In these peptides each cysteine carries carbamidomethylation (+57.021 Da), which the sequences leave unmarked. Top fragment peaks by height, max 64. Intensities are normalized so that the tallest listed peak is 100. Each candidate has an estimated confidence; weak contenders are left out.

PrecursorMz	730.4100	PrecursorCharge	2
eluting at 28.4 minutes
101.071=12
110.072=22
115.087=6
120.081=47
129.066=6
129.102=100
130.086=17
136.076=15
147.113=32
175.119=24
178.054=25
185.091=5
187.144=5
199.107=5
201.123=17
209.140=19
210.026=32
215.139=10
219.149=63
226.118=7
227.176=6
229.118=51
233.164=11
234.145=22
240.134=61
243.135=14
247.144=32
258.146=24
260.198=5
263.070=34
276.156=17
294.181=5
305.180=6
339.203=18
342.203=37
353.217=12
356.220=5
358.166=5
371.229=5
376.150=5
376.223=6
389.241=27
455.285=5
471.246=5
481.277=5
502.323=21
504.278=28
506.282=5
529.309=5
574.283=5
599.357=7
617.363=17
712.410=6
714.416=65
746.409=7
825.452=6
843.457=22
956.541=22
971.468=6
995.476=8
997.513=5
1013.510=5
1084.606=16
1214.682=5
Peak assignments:
* 147.113 = y1
* 234.145 = y2
* 305.180 = y3
* 376.223 = y4
* 714.416 = y8
* 247.144 = b2
* 504.278 = b4
* 617.363 = b5
* 746.409 = b6
* 843.457 = b7
* 956.541 = b8
* 1084.606 = b10
* 129.102 = y1-H2O
* 130.086 = y1-NH3
* 599.357 = b5-H2O
* 825.452 = b7-H2O
* 219.149 = a2
* 339.203 = internal-PIGA
* 353.217 = internal-EKL-H2O
* 371.229 = internal-EKL
* 481.277 = internal-PIGAAA
* 120.081 = Imm-F
Peptide matches: {"FVEKLEPIGAAASK": "confident, 99%"}
Precursor mass error: -1.9 ppm
Observed mass: 1458.805 Da
Residues the ladder does not order: F1-V2, E3-K4, G9-A10

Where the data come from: Organism(s): Homo sapiens. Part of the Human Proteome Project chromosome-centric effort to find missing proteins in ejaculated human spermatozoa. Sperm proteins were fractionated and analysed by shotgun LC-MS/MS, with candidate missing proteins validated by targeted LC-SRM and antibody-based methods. Experimental condition: material: ejaculated spermatozoa. Digestion: trypsin. Peptide fragmentation: HCD.